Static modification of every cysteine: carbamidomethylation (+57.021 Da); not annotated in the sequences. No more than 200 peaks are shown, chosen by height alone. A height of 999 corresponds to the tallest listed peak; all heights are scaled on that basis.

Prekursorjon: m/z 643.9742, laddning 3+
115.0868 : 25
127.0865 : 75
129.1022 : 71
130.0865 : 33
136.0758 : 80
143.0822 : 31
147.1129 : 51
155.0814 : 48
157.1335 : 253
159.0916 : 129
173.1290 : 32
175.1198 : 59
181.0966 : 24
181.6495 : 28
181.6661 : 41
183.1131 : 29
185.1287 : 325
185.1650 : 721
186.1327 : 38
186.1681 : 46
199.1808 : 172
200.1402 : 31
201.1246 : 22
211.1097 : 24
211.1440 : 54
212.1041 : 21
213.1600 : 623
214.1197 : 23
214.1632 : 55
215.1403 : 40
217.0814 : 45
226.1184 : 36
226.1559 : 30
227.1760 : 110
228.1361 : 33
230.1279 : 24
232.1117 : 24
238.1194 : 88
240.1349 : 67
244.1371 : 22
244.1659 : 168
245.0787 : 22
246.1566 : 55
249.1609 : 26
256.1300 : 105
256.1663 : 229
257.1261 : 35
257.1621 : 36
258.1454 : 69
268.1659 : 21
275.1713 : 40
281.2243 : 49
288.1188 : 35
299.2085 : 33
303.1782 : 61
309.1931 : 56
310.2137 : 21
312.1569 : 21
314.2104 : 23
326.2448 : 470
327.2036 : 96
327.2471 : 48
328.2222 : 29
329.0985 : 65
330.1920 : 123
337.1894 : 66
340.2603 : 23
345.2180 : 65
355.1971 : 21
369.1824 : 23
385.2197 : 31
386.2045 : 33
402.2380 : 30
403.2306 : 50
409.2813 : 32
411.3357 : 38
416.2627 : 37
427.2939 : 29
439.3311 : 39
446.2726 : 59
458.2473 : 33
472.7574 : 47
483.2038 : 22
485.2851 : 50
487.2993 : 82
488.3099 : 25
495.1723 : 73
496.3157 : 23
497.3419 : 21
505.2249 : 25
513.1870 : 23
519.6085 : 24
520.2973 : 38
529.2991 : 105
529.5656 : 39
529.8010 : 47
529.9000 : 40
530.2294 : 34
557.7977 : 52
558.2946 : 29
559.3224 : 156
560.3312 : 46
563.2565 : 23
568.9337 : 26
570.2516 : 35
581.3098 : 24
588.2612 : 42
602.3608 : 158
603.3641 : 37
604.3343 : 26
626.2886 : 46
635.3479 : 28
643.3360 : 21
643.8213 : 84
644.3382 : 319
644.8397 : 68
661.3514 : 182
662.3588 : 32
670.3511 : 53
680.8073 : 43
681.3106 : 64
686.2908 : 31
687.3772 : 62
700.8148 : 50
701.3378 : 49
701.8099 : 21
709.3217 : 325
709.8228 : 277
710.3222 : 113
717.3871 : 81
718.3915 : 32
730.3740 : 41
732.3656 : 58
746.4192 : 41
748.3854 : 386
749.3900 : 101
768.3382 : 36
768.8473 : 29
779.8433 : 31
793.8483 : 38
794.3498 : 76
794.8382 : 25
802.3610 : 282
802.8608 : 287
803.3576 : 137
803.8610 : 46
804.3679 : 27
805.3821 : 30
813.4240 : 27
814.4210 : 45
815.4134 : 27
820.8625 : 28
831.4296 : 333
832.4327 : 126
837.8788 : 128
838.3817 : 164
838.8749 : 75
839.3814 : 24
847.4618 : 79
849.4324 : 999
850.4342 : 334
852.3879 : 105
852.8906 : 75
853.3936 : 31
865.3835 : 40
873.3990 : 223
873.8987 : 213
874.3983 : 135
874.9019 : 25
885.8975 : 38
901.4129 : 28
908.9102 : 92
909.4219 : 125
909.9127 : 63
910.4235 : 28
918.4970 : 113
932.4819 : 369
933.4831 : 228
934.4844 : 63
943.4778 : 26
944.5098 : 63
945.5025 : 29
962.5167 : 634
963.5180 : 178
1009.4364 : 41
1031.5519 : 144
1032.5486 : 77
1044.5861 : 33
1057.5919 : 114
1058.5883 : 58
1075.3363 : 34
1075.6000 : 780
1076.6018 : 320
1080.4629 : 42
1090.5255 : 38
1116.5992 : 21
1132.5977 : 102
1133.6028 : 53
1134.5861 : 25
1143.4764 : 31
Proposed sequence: LAAAWGGSGSEAYQGVQQK with a sodium ion in place of a proton (+21.982 Da) (unlocalised) (good, 90%)
Protein match: 6 kDa early secretory antigenic target (esxA, P9WNK7); Organism: Mycobacterium tuberculosis
Fragment ions: y14²⁺ at 709.3217; b2 at 185.1287; y15²⁺ 13C at 802.8608; y15²⁺ at 802.3610; y14²⁺ 13C at 709.8228; a2 at 157.1335; b3 at 256.1663; y17²⁺ at 873.3990; y17²⁺ 13C at 873.8987; y16²⁺ 13C at 838.3817; y5 at 559.3224; y15²⁺ 13C2 at 803.3576; y17²⁺ 13C2 at 874.3983; imm W at 159.0916; y16²⁺ at 837.8788; y14²⁺ 13C2 at 710.3222; b4 at 327.2036; y18²⁺ at 908.9102; imm Y at 136.0758; y1-H2O at 129.1022; y2-NH3 at 258.1454; y13²⁺ 13C at 681.3106; y6 at 687.3772; b4-H2O at 309.1931; y6-NH3 at 670.3511; y1 at 147.1129; y3 at 403.2306; y14-NH3²⁺ at 700.8148; y5 13C at 560.3312; y15²⁺ 13C3 at 803.8610; y13²⁺ at 680.8073; b12 at 1080.4629; b11 at 1009.4364; y2 at 275.1713; b2 13C at 186.1327; y15-NH3²⁺ at 793.8483; y2-H2O at 257.1621; a4 at 299.2085; y1-NH3 at 130.0865; y3-NH3 at 386.2045; y3-H2O at 385.2197; y17²⁺ 13C3 at 874.9019; AAA internal at 214.1197

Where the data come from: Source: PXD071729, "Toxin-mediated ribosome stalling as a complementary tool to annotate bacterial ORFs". The sample analysed here came from Mycobacterium tuberculosis H37Rv. For digestion, trypsin was used. Data acquired on Orbitrap Eclipse.